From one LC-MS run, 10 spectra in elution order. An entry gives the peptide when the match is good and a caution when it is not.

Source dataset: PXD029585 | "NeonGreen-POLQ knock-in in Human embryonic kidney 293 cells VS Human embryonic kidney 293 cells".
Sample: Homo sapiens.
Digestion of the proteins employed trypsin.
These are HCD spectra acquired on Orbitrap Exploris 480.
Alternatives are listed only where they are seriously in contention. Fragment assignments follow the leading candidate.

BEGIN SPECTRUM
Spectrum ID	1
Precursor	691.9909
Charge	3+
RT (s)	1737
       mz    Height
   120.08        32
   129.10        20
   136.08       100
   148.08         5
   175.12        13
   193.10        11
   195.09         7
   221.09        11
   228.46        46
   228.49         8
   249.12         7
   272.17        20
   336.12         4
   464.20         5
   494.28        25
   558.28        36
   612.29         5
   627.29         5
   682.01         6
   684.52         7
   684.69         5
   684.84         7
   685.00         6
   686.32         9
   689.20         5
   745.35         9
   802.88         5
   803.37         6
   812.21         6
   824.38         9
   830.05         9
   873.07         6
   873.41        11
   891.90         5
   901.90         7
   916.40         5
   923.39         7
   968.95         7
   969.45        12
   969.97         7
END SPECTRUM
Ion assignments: -
ID: no confident match

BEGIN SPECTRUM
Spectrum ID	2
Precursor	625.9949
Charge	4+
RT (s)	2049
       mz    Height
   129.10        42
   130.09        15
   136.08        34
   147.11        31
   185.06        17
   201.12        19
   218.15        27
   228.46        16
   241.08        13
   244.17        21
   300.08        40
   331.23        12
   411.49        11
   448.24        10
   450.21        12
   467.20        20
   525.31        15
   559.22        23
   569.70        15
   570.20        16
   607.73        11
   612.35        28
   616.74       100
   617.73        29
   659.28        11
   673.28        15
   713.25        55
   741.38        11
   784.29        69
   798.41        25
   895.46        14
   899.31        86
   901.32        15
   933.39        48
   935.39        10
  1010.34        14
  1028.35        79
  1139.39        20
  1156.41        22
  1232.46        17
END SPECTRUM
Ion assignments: -
ID: not identified

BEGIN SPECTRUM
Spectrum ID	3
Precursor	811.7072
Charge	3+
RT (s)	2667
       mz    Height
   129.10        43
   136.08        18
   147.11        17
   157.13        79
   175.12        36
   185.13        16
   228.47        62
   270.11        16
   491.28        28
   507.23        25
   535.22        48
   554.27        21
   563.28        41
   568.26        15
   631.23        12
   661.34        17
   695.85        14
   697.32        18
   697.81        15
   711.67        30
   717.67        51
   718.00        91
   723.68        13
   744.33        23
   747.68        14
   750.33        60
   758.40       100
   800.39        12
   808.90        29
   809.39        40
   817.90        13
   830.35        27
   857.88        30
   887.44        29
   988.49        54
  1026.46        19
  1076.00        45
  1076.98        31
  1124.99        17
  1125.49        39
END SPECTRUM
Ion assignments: -
ID: none found

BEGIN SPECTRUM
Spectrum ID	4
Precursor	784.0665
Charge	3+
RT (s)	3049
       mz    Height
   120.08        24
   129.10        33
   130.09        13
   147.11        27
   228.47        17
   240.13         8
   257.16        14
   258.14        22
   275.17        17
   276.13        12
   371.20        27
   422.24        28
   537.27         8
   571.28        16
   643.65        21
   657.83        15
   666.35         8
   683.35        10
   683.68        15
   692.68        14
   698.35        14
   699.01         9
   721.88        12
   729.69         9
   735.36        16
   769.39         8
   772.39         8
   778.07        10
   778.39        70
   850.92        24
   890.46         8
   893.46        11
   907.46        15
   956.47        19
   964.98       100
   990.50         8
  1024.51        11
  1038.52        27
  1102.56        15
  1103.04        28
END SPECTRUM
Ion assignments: y1+ +K (147.11) | y2+ +Q (275.17) | y16++ (990.50) | b17++ (1038.52) | y1-H2O+ (129.10) | y1-NH3+ (130.09) | y2-H2O+ (257.16) | y2-NH3+ (258.14) | y18-NH3++ (1103.04) | precursor-NH3+++ (778.39) | imm(F) (120.08)
ID: QEILQEFTLHDHVREEAQK, probability 0.60

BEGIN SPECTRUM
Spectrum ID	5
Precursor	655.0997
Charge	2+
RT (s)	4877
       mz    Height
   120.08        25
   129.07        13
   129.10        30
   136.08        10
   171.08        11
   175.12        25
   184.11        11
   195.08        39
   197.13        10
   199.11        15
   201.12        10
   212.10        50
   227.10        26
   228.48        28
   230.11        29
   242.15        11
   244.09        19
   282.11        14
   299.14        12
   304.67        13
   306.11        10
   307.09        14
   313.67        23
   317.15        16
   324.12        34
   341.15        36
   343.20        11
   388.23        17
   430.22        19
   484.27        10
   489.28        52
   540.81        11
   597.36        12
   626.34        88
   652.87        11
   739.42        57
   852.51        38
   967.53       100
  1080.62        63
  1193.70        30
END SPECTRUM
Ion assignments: -
ID: unidentified
Seems to contain ions of: NPELSTQLIDIIHTAAAR (3+), giving y1+ (175.12) | b2+ (212.10) | b3+ (341.15) | y4+ (388.23) | y5+ (489.28) | y6+ (626.34) | y7+ (739.42) | y8+ (852.51) | y9+ (967.53) | y10+ (1080.62) | y11+ (1193.70)

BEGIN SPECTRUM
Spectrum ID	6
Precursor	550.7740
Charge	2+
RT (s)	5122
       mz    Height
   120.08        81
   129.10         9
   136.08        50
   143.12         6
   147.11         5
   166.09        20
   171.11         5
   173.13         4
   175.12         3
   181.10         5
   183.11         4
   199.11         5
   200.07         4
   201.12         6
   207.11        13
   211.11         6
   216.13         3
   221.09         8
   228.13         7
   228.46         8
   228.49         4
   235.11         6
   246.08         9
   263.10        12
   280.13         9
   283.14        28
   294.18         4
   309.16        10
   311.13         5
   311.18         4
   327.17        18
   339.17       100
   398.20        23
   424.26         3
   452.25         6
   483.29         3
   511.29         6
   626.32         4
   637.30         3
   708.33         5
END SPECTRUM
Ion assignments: -
ID: no confident match

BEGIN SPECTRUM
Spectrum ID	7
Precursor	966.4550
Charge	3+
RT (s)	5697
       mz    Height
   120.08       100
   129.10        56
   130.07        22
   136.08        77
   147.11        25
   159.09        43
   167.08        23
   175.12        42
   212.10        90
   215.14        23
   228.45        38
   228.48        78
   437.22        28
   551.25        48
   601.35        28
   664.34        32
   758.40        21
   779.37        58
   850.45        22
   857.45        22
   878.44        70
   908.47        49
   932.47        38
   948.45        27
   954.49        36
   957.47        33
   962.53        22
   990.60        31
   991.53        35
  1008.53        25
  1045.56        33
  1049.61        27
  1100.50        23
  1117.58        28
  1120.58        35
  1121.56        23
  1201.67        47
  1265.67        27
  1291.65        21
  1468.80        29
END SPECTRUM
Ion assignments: -
ID: no reliable match

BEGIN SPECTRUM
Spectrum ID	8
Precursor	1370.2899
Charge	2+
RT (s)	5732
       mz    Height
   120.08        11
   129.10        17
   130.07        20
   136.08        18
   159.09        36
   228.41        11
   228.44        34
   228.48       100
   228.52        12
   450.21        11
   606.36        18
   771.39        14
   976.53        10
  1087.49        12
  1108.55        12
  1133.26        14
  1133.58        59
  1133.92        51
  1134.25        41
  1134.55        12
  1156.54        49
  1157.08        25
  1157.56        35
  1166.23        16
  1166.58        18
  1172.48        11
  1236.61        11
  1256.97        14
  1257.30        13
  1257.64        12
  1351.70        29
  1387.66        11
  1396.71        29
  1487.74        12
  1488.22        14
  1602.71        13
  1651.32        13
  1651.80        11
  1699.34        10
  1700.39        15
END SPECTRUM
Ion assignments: -
ID: no confident match

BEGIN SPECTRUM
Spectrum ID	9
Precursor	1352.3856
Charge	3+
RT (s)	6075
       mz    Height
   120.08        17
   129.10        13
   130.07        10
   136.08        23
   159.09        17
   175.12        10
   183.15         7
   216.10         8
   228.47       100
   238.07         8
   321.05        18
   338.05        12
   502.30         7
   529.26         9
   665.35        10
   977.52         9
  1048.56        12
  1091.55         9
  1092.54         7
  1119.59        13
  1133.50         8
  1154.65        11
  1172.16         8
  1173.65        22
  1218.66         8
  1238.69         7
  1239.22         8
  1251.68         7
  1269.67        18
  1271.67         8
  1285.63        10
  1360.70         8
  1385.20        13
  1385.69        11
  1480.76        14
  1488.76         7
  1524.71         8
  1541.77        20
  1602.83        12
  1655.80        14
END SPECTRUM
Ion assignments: -
ID: no peptide assigned

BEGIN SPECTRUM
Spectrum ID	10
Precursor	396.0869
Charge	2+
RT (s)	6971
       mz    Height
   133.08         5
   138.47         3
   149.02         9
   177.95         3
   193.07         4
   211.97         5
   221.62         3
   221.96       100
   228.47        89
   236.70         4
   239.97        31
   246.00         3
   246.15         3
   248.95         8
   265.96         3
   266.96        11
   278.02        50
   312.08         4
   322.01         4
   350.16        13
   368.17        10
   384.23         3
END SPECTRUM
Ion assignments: -
ID: no peptide assigned